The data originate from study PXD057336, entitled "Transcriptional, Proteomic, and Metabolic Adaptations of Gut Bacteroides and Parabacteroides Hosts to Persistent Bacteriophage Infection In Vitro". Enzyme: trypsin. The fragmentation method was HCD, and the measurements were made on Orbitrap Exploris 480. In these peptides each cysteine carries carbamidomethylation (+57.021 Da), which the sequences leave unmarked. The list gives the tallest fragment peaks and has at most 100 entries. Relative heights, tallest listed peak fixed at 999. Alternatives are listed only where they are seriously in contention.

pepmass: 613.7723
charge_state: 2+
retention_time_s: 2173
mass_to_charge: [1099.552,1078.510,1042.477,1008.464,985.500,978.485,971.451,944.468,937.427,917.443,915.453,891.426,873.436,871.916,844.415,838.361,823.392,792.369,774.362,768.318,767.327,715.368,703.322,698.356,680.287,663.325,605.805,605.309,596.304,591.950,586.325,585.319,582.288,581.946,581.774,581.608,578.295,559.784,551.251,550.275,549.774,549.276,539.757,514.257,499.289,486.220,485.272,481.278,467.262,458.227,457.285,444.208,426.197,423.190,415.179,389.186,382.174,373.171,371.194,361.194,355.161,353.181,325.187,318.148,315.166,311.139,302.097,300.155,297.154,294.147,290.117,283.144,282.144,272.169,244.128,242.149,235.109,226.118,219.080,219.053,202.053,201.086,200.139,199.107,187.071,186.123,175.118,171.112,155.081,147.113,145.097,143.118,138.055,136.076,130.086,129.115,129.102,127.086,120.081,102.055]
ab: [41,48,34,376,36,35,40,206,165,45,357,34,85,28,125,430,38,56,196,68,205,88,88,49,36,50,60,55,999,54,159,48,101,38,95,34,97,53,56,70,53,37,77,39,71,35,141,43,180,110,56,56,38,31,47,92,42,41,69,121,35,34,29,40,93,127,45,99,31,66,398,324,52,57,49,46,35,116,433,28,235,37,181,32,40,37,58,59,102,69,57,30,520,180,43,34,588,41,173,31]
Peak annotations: [(147.113, "y1 +K"), (294.147, "y2 +M[Oxidation]"), (423.190, "y3 +E"), (551.251, "y4 +Q"), (680.287, "y5 +E"), (767.327, "y6 +S"), (838.361, "y7 +A"), (937.427, "y8 +V"), (1008.464, "y9 +A"), (219.080, "b2 +AM[Oxidation]"), (290.117, "b3 +A"), (389.186, "b4 +V"), (129.102, "y1-H2O"), (130.086, "y1-NH3"), (703.322, "y6-CH4SO"), (774.362, "y7-CH4SO"), (873.436, "y8-CH4SO"), (944.468, "y9-CH4SO"), (155.081, "b2-CH4SO"), (226.118, "b3-CH4SO"), (325.187, "b4-CH4SO"), (581.774, "parent-CH4SO²⁺"), (242.149, "int. AVA"), (318.148, "int. M[Oxidation]AV"), (102.055, "imm. E")]
First choice: AM[Oxidation]AVASEQEM[Oxidation]K
Confidence in the match: confident, 99%
Other possibilities: n/a
Modified residues: oxidation on M2 and oxidation on M10 | Calculated monoisotopic mass: 1225.5319 Da | Error: -1.5 ppm | Residues the ladder does not order: A1-M2
Another precursor seems to contribute: FYAEEEGKPR, charge 2, m/z 613.30; its peaks: y1 175.118, y2 272.169, b2 311.139, b3 382.174, y4 457.285, y6 715.368, y7 844.415, y8 915.453, y9 1078.510